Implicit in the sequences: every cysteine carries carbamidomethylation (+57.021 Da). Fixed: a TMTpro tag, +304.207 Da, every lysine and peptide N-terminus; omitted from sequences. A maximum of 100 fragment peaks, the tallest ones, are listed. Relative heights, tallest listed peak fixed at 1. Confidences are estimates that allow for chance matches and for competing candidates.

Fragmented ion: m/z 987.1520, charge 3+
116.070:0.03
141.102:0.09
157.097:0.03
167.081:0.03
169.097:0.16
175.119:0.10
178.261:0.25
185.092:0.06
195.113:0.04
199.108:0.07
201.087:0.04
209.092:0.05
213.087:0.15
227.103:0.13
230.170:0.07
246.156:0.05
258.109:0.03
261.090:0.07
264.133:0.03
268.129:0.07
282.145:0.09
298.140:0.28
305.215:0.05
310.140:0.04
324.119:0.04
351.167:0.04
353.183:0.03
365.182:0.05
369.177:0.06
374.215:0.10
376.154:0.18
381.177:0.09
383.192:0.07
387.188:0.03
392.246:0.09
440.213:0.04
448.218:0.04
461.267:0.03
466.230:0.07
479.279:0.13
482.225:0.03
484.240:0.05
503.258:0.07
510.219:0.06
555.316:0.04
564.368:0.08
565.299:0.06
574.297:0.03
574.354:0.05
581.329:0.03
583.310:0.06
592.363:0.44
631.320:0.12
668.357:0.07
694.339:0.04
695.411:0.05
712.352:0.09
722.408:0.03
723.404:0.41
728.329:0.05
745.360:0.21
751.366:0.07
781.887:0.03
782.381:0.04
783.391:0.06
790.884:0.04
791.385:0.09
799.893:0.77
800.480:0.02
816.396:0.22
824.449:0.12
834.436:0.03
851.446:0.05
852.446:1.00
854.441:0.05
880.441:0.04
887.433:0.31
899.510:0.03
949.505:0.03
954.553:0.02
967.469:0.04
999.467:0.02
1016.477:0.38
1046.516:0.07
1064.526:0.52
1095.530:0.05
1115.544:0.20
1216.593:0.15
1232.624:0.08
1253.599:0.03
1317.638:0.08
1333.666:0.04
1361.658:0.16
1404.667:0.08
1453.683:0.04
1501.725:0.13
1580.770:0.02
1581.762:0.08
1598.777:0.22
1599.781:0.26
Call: SSLMEPDPAEPPSTTVEAANGAEQAR
How sure: firm
Modified residues: only the fixed ones
Molecular formula: C117[13C]7H200N32[15N]2O47S
Theoretical neutral mass: 2958.4201 Da
Error: +4.7 ppm
Share of listed intensity explained: 83%
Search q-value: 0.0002
Protein match: Smoothelin (Smtn, A0AAQ4VMU7)
Observed mass: 2958.434 Da
Residues whose order the peaks leave open: P8-A9
Fragment annotation: 141.102 is internal-PA-CO, 157.097 is internal-PS-CO, 167.081 is internal-PS-H2O, 169.097 is internal-PA, 175.119 is y1, 185.092 is internal-PS, 195.113 is internal-PP, 199.108 is internal-EP-CO, 201.087 is internal-AE, 209.092 is internal-EP-H2O, 213.087 is internal-PD, 227.103 is internal-EP, 246.156 is y2, 258.109 is internal-EQ, 261.090 is internal-ME, 264.133 is internal-PPS-H2O, 282.145 is internal-PPS, 298.140 is internal-PAE, 305.215 is intact tag, 310.140 is internal-PDP, 374.215 is y3, 381.177 is internal-PDPA, 383.192 is internal-PPST, 387.188 is internal-PSTT, 392.246 is b1, 461.267 is b2-H2O, 479.279 is b2, 484.240 is internal-PPSTT, 503.258 is y4, 510.219 is internal-PDPAE, 564.368 is a3, 574.297 is y5, 574.354 is b3-H2O, 583.310 is internal-PPSTTV, 592.363 is b3, 631.320 is y6, 695.411 is a4, 723.404 is b4, 728.329 is y7-NH3, 745.360 is y7, 751.366 is y15 2+, 790.884 is y16-H2O 2+, 791.385 is y16-NH3 2+, 799.893 is y16 2+, 816.396 is y8, 824.449 is a5, 834.436 is b5-H2O, 852.446 is b5, 887.433 is y9, 949.505 is b6, 1016.477 is y10, 1046.516 is b7-H2O, 1064.526 is b7, 1115.544 is y11, 1216.593 is y12, 1232.624 is b9, 1317.638 is y13, 1333.666 is a10, 1361.658 is b10, 1404.667 is y14, 1501.725 is y15, 1580.770 is y16-H2O, 1581.762 is y16-NH3, 1598.777 is y16, 1599.781 is y16 iso1

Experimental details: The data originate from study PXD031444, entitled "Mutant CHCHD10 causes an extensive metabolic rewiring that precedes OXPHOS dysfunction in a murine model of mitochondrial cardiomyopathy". Sample organism: Mus musculus. Sample details: material: heart. The proteins were cleaved with trypsin. Fragmentation was carried out by HCD, with Orbitrap Fusion Lumos as the instrument.